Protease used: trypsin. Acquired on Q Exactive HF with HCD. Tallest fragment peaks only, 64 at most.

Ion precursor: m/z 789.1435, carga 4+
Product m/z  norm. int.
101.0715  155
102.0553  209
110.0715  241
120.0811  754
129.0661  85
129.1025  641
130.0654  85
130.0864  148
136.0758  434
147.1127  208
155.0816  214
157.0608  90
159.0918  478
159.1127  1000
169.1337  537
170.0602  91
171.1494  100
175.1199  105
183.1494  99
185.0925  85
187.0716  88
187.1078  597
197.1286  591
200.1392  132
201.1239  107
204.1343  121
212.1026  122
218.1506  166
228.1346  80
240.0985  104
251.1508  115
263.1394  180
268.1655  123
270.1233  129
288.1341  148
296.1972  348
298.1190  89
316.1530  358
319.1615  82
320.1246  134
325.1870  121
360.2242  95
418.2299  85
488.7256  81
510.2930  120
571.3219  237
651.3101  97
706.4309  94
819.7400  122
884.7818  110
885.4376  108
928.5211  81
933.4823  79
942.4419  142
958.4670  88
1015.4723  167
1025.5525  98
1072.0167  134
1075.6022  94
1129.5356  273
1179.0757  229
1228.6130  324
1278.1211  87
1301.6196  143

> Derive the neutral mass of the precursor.
Evaluating 4 × (m/z − 1.00728) gives 3152.545 Da.

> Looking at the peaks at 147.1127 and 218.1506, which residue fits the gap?
With a residue mass of 71.0371, alanine (A) matches the gap of 71.0379.

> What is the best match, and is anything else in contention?
SVEWPVVVDLFFYRDPEEAEKEEAAAK
Assignment confidence: 99%

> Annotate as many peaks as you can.
E immonium at 102.06; F immonium at 120.08; y1-H2O at 129.10; y1-NH3 at 130.09; Y immonium at 136.08; y1 at 147.11; W immonium at 159.09; a2 at 159.11; internal PV-CO at 169.13; b2 at 187.11; internal PV at 197.13; y2-H2O at 200.14; y2-NH3 at 201.12; y2 at 218.15; internal PVV at 296.20; b3 at 316.15; y4 at 360.22; internal PVVVD at 510.29; y12^2 at 651.31; y23^3 at 884.78; y17^2 at 1015.47; y18^2 at 1072.02; y19^2 at 1129.54; y20^2 at 1179.08; y21^2 at 1228.61; y22^2 at 1278.12; y12 at 1301.62

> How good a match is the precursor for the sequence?
Since the calculated m/z is 789.1408, the error works out to +3.4 ppm.

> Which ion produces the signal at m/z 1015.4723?
The ion y17^2 accounts for m/z 1015.4723: the last 17 residues (FFYRDPEEAEKEEAAAK), charge 2+.

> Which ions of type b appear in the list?
b2 and b3.